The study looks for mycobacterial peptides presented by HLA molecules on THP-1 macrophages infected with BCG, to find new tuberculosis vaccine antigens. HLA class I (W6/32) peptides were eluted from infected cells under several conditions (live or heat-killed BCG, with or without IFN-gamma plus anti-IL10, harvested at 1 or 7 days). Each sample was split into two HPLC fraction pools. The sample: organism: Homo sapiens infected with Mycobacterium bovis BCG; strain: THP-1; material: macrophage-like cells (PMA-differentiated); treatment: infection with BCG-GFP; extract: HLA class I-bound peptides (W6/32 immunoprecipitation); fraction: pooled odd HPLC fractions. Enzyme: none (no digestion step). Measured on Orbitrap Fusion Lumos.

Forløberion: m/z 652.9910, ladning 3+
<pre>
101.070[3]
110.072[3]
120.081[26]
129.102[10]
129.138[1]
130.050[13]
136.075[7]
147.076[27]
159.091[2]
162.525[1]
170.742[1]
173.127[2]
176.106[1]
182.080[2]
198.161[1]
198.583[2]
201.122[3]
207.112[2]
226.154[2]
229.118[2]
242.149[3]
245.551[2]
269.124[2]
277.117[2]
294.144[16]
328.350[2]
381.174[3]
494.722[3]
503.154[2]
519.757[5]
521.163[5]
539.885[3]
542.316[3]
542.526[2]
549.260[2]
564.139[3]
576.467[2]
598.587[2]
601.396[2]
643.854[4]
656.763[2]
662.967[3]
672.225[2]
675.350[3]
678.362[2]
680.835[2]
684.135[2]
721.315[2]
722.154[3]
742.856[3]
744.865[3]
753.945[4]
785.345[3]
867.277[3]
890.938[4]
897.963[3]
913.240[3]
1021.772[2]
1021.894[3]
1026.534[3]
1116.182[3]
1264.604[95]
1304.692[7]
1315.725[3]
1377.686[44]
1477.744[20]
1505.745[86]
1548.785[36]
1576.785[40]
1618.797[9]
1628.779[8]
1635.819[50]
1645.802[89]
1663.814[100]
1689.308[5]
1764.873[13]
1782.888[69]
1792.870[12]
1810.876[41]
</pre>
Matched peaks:
101.070: immonium Q
120.081: immonium F
130.050: y1-NH3
147.076: y1
242.149: internal-LQ
277.117: y2-NH3
294.144: y2
381.174: y3
519.757: b9²⁺
675.350: y6-H2O
680.835: b12-NH3²⁺
744.865: b13-NH3²⁺
1264.604: b11
1377.686: b12
1477.744: a13
1505.745: b13
1548.785: a14
1576.785: b14
1635.819: a15
1645.802: b15-H2O
1663.814: b15
1782.888: a16
1792.870: b16-H2O
1810.876: b16
Peptide call: ARRFGSEFSPELQASFQ - fairly confident
Monoisotopic mass: 1955.9490 Da
Matched intensity: 82%
Backbone bonds with an ion: 7 of 16
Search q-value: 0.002
Neutral mass: 1955.951 Da
Residues whose order the peaks leave open: A1-S9, P10-E11